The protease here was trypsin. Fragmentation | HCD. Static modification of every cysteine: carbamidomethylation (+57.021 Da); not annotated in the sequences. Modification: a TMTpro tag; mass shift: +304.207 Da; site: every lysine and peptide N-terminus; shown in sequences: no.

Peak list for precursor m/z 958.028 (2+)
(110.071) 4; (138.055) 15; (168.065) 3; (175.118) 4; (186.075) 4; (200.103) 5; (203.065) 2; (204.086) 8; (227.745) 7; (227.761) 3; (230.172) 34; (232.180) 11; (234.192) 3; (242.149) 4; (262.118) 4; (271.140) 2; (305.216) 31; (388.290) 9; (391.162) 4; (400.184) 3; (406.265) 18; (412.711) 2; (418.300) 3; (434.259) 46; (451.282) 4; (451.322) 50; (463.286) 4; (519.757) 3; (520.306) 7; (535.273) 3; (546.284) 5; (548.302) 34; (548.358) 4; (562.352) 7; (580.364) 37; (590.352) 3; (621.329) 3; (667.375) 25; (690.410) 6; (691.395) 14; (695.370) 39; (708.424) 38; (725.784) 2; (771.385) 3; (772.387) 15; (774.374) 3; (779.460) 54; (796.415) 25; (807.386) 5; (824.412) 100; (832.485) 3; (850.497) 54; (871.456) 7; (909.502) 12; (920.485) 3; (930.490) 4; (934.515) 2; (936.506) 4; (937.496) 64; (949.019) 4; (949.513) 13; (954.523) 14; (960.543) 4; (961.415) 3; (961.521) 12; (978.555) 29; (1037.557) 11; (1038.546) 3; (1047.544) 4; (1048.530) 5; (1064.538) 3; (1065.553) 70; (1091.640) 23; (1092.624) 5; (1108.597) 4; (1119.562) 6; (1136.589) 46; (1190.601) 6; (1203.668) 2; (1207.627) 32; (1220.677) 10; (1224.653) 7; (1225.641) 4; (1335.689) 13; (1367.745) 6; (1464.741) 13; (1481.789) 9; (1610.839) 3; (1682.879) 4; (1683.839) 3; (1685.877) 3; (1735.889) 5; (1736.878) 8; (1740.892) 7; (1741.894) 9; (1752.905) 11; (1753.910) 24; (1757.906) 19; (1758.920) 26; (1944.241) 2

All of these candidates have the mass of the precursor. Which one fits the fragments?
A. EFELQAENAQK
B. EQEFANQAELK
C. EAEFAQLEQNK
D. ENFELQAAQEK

Answer: D

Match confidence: almost certain
Peak labels:
824.412	b4
1065.553	b6
937.496	b5
779.460	y4
850.497	y5
451.322	y1
1136.589	b7
434.259	b1
695.370	b3
708.424	y3
580.364	y2
548.302	b2
1207.627	b8
305.216	tag ion
978.555	y6
796.415	a4
667.375	a3
1091.640	y7
406.265	a1
691.395	y3-NH3
1464.741	b10
1335.689	b9
949.513	precursor-NH3^2
909.502	a5
961.521	y6-NH3
1037.557	a6
1220.677	y8
1481.789	y10
520.306	a2
562.352	y2-H2O
1367.745	y9
1190.601	b8-NH3
1119.562	b7-NH3
690.410	y3-H2O
807.386	b4-NH3
1048.530	b6-NH3
200.103	int. QA
1108.597	a7
391.162	int. NFE
242.149	int. LQ
262.118	int. NF
949.019	precursor-H2O^2
1047.544	b6-H2O
960.543	y6-H2O
832.485	y5-H2O
400.184	int. AAQE
271.140	int. QAA
1203.668	y8-NH3